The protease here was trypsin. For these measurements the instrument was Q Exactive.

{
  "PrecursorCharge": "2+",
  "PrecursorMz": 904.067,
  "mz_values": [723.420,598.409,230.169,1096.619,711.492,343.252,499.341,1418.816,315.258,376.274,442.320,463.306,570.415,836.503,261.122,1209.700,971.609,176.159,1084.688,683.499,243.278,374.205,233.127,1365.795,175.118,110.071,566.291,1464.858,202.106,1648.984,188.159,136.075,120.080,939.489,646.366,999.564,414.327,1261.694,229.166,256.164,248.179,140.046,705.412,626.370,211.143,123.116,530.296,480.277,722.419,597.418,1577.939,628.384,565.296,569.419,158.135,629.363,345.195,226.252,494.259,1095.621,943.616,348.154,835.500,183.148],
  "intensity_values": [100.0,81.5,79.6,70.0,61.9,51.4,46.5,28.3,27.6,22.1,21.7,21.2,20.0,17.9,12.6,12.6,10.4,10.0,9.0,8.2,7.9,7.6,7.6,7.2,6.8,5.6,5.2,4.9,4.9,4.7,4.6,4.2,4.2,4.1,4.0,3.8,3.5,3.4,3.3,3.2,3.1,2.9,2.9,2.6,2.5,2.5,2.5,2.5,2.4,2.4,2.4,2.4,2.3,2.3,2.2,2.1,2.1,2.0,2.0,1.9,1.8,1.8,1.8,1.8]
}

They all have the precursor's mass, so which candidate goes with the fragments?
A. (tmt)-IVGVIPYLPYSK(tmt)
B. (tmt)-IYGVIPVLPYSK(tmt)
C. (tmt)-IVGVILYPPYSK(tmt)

(A)
Matched b and y ions per candidate: 17 for A, 9 for B and 14 for C.

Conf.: 90%
Peak identities:
136.075,imm(Y)
183.148,internal-IP-CO
211.143,internal-IP
230.169,tag ion
233.127,internal-PY-CO
256.164,internal-VGV
261.122,internal-PY
315.258,a1+
343.252,b1+
348.154,internal-PYS
374.205,internal-IPY
376.274,y1+
414.327,a2+
442.320,b2+
463.306,y2+
499.341,b3+
570.415,a4+
598.409,b4+
626.370,y3+
683.499,a5+
705.412,y4-H2O+
711.492,b5+
723.420,y4+
836.503,y5+
943.616,a7+
971.609,b7+
999.564,y6+
1084.688,b8+
1096.619,y7+
1209.700,y8+
1365.795,y10+
1464.858,y11+